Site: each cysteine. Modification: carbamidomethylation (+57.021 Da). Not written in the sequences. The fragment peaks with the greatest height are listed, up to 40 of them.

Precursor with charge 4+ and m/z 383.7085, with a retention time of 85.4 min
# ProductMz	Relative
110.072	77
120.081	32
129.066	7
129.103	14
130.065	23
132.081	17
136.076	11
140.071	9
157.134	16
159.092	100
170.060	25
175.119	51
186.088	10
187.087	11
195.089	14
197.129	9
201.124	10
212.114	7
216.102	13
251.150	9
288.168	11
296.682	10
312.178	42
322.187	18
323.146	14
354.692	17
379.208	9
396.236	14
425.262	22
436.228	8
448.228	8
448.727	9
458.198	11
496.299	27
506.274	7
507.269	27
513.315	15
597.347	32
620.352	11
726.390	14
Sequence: AIHGQLWETAIHR
Posterior probability: 0.99
Modified residues: none
Precursor error: -0.4 ppm
Backbone bonds with an ion: 10 of 12
Precursor neutral mass: 1530.805 Da
Peak identities: imm. W (159.092), imm. H (110.072), y1 (175.119), y2 (312.178), y5 (597.347), b5 (507.269), y4 (496.299), y3 (425.262), b3 (322.187), y6-H2O²⁺ (354.692), a2 (157.134), HG internal (195.089), HGQ internal (323.146), y6 (726.390), b6 (620.352), GQ internal (186.088), IH internal (251.150), y7-NH3²⁺ isotope (448.727), b4 (379.208), y7-NH3²⁺ (448.228), IHGQ internal (436.228)

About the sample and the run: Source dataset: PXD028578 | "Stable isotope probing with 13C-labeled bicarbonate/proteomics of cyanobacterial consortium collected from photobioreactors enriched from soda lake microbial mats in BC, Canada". Recorded for this sample: organism: cyanobacterial consortium (Candidatus Phormidium alkaliphilum with heterotrophic bacteria); material: cell pellet; treatment: 13C-bicarbonate (2% 13C); setting: stirred photobioreactor, 16:8 h light:dark. The proteins had been digested by trypsin. Note that the data were acquired on Q Exactive with HCD fragmentation.